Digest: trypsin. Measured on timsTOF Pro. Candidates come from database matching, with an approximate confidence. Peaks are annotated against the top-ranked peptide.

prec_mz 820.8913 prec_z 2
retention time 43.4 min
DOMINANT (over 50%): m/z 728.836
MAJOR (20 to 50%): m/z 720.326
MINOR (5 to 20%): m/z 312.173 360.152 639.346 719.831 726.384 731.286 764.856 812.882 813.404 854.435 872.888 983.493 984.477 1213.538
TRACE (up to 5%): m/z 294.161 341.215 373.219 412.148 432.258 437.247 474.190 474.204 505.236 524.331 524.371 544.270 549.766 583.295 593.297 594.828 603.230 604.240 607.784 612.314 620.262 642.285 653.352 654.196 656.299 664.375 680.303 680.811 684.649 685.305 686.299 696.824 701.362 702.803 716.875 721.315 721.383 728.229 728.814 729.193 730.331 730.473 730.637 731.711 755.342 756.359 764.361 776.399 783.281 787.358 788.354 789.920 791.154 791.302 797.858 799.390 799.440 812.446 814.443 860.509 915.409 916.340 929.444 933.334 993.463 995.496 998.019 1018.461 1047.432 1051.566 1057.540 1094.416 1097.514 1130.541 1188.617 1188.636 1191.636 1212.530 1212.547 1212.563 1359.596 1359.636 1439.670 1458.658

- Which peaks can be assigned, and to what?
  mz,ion
312.17,y2+
524.33,y4+
639.35,y5+
726.38,y6+
854.44,y7+
983.49,y8+
1097.51,y9+
1212.56,y10+
1359.64,y11+
680.30,y11++
728.84,y12++
764.36,y13++
544.27,b5+
787.36,b7+
915.41,b8+
1439.67,y12-NH3+
719.83,y12-H2O++
720.33,y12-NH3++
755.34,y13-H2O++
1212.55,b11-H2O+
1213.54,b11-NH3+
360.15,int(PFD)
474.19,int(PFDN)

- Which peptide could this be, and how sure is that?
  LAPFDNEQSDLVHR, 99%

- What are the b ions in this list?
  b5, b7 and b8.

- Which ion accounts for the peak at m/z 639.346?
  m/z 639.346 is identified as y5+, representing the last 5 residues (DLVHR), charge 1+.

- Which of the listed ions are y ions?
  y2, y4, y5, y6, y7, y8, y9, y10, y11, y12 and y13.